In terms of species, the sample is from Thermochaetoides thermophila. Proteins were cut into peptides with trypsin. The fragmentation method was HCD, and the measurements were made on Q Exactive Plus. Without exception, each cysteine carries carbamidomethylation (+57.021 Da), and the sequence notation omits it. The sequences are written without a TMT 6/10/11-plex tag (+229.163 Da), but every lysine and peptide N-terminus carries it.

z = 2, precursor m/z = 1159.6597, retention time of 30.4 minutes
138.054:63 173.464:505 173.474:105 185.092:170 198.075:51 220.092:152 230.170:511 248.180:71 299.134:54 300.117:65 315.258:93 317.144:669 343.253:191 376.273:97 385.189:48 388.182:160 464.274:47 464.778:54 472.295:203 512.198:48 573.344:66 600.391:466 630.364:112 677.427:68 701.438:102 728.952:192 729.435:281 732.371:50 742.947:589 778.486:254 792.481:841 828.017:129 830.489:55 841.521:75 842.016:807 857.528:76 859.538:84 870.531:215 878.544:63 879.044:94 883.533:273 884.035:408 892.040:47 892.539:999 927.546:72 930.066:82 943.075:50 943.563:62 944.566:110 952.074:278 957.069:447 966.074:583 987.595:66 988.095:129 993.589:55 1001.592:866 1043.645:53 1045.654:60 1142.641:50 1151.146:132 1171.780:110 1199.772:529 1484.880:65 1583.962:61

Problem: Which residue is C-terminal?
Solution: Asparagine (N).

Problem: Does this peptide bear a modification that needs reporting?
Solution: Modifications to report: none.

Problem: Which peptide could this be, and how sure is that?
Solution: IETGVLKPGMVVTFAPSN
ID confidence: 99%

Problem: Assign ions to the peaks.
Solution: 220.092 y2, 317.144 y3, 388.182 y4, 343.253 b1, 472.295 b2, 573.344 b3, 630.364 b4, 729.435 b5, 1199.772 b7, 677.427 b9(2+), 1484.880 b10, 742.947 b10(2+), 1583.962 b11, 792.481 b11(2+), 842.016 b12(2+), 892.539 b13(2+), 966.074 b14(2+), 1001.592 b15(2+), 299.134 y3-H2O, 300.117 y3-NH3, 883.533 b13-H2O(2+), 957.069 b14-H2O(2+), 315.258 a1, 701.438 a5, 1171.780 a7, 1151.146 prec-NH3(2+), 185.092 PS internal, 385.189 PGMV internal, 230.170 whole tag, 884.035 b13-H2O(2+) M+1

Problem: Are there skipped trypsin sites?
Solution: Zero missed sites.

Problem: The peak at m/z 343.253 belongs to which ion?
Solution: The ion observed at m/z 343.253 is b1. It represents the first residue (I), charge 1+.